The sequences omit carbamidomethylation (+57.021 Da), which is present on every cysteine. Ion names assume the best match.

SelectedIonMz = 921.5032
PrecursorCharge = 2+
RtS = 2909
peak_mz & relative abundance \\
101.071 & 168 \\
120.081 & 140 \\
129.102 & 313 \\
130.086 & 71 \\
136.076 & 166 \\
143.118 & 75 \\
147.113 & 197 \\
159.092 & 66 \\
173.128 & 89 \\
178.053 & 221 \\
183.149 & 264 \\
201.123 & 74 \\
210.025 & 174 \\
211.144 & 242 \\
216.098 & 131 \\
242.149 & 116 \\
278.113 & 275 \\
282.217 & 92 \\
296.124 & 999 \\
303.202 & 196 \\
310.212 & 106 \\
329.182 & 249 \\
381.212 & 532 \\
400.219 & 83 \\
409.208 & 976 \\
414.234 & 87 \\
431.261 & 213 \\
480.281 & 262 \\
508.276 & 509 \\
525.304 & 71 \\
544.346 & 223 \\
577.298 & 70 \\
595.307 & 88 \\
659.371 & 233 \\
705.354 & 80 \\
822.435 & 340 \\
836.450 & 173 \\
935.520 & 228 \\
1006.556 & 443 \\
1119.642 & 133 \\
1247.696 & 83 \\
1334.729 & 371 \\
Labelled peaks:
mz,ion
147.113,y1+
303.202,y3+
431.261,y4+
544.346,y5+
659.371,y6+
822.435,y7+
935.520,y8+
1006.556,y9+
1119.642,y10+
1247.696,y11+
1334.729,y12+
296.124,b3+
409.208,b4+
508.276,b5+
595.307,b6+
836.450,b8+
129.102,y1-H2O+
130.086,y1-NH3+
414.234,y4-NH3+
278.113,b3-H2O+
577.298,b6-H2O+
705.354,b7-H2O+
381.212,a4+
480.281,a5+
183.149,internal-PL-CO
211.144,internal-PL
216.098,internal-SQ
242.149,internal-QL
310.212,internal-PLV
329.182,internal-SQL
400.219,internal-SQLA
525.304,internal-PLVSQ
101.071,immonium Q
136.076,immonium Y
Assignment: [Gln->pyro-Glu]-QSPLVSQLALYDIQGVK, 99%
Measured neutral mass: 1840.992 Da

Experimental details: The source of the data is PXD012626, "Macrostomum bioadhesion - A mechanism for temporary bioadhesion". The sample was prepared from Macrostomum lignano. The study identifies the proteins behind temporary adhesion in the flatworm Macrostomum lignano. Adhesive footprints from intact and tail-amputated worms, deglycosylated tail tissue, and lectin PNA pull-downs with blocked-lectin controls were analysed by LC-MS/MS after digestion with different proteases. Digest: trypsin. Peptides were fragmented with HCD and the spectra were recorded on Q Exactive.